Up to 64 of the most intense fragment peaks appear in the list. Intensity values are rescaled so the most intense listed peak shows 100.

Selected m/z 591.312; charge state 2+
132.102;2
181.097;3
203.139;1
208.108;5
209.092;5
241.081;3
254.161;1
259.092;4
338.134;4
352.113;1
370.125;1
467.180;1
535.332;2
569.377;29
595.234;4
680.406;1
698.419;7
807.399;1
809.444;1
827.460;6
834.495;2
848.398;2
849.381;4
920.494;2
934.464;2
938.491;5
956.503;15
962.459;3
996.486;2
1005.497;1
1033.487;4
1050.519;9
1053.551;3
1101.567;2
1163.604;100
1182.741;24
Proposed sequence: QPEEEPRLAL (very high)
Mods: none
Elemental formula: C51H84N14O18
Share of listed intensity explained: 43%
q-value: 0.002
Source protein: Splicing factor, arginine/serine-rich 19 (SCAF1, Q9H7N4)
Species: Homo sapiens
Peak labels:
132.102;2 [y1]
181.097;3 [?]
203.139;1 [y2]
208.108;5 [b2-H2O]
209.092;5 [b2-NH3]
241.081;3 [EE-H2O internal]
254.161;1 [PR internal]
259.092;4 [EE internal]
338.134;4 [b3-NH3]
352.113;1 [?]
370.125;1 [?]
467.180;1 [b4-NH3]
535.332;2 [?]
569.377;29 [y5]
595.234;4 [b5-H2O]
680.406;1 [y6-H2O]
698.419;7 [y6]
807.399;1 [?]
809.444;1 [y7-H2O]
827.460;6 [y7]
834.495;2 [?]
848.398;2 [?]
849.381;4 [?]
920.494;2 [?]
934.464;2 [?]
938.491;5 [y8-H2O]
956.503;15 [y8]
962.459;3 [b8-NH3]
996.486;2 [?]
1005.497;1 [?]
1033.487;4 [b9-NH3]
1050.519;9 [b9]
1053.551;3 [y9]
1101.567;2 [?]
1163.604;100 [?]
1182.741;24 [?]

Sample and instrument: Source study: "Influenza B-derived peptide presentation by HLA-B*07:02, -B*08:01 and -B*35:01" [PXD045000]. Biological source: Homo sapiens. Note that the peptides were measured with no protease digestion. MS/MS acquired on Q Exactive.